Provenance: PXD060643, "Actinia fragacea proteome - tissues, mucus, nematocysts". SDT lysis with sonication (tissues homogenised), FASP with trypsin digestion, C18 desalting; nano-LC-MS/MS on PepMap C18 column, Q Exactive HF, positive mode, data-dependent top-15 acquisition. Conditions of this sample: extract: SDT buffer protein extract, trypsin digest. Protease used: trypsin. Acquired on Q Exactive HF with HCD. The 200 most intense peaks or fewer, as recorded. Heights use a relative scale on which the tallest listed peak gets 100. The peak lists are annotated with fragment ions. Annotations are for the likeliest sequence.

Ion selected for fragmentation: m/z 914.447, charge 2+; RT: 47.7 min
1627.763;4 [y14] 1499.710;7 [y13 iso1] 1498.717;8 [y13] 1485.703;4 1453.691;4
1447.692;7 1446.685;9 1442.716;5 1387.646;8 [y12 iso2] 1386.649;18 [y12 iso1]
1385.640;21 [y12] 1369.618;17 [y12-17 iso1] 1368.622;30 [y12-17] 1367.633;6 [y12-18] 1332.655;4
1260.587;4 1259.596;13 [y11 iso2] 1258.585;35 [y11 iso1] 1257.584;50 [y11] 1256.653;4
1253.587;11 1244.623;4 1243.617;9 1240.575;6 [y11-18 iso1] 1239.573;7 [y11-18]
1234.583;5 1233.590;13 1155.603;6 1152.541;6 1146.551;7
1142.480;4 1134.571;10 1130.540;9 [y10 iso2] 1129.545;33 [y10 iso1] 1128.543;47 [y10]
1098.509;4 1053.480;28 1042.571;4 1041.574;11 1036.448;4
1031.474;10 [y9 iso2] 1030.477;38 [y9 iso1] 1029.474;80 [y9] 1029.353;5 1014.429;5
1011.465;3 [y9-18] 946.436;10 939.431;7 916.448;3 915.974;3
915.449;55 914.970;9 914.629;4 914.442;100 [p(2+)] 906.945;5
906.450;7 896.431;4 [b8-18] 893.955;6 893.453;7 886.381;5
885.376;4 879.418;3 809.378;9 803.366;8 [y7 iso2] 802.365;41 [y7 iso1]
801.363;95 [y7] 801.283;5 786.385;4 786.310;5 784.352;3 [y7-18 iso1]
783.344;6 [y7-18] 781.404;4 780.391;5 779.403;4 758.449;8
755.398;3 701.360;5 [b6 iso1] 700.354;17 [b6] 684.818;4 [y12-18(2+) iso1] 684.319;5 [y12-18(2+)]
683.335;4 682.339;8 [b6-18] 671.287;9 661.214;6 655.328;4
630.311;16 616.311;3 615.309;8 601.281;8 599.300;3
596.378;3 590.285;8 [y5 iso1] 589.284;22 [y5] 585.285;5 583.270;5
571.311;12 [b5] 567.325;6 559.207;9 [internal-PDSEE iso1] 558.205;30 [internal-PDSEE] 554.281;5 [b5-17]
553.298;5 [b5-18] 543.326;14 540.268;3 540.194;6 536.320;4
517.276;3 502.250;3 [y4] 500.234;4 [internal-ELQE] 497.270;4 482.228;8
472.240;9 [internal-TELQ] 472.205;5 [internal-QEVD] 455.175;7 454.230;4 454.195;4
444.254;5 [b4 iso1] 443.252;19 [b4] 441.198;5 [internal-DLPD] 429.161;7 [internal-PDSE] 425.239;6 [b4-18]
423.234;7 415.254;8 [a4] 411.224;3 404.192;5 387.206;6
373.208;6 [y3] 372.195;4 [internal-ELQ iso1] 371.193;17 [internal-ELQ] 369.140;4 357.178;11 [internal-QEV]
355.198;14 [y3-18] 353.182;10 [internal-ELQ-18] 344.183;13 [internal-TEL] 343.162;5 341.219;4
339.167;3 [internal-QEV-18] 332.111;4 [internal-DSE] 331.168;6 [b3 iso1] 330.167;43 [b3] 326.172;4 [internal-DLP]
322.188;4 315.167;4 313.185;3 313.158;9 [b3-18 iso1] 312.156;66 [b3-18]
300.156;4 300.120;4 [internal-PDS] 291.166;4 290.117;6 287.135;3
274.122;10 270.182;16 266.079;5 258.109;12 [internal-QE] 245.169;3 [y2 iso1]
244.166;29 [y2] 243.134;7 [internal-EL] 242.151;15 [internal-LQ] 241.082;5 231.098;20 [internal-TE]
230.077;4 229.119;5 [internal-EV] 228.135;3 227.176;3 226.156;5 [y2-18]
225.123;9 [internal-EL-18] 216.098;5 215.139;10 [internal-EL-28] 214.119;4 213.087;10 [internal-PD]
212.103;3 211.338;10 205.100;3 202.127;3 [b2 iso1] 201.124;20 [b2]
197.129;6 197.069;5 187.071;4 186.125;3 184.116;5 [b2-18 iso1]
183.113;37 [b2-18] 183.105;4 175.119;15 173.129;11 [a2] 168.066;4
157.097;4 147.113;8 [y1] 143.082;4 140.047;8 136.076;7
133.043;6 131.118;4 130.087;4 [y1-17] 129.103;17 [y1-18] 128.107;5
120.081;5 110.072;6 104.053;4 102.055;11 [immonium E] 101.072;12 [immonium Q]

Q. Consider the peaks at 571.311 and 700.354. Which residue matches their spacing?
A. Subtraction gives 129.043, which matches the residue mass of glutamate (E) (129.043).

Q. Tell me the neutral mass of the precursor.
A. Subtract 1.00728 from the m/z and multiply the result by 2: 1826.879 Da.

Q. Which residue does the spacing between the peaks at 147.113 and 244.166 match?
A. That is a gap of 97.053, so it matches proline (P) (residue mass 97.053).

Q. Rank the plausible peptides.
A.
#1 VTELQEVDLPDSEEPK (firm)

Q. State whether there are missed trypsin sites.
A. Zero.

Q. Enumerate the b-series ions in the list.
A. b2, b3, b4, b5 and b6.

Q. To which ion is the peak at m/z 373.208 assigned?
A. m/z 373.208 is labelled y3, which refers to the last 3 residues (EPK), charge 1+.

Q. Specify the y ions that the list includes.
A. y1, y2, y3, y4, y5, y7, y9, y10, y11, y12, y13 and y14.